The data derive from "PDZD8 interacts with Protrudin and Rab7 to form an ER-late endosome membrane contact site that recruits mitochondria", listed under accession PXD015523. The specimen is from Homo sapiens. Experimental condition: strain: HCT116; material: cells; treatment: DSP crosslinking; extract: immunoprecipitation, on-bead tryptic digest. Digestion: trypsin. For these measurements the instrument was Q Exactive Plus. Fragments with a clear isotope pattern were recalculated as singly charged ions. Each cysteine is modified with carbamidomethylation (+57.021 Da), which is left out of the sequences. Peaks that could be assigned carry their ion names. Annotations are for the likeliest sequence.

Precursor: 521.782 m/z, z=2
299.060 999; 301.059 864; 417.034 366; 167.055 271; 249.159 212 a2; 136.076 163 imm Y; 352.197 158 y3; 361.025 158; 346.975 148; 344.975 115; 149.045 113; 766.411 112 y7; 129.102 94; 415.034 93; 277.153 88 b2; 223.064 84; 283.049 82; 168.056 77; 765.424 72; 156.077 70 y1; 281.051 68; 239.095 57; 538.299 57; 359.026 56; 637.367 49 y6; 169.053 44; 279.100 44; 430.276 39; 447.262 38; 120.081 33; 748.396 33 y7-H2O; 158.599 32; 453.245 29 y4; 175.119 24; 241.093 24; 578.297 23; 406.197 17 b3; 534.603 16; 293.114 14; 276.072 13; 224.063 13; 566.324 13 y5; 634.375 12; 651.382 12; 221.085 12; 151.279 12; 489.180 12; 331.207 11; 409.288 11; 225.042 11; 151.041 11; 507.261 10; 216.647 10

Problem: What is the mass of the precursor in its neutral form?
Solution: Neutral mass: 1041.549 Da; formula: (m/z − 1.00728) × 2.

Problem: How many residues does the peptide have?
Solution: The peptide is 9 residues long.

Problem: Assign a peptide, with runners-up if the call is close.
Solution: LYEALTPVH, probability 0.99

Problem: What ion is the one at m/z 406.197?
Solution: m/z 406.197 = b3; the first 3 residues (LYE), charge 1+.

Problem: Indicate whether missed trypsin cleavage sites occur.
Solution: No site was missed.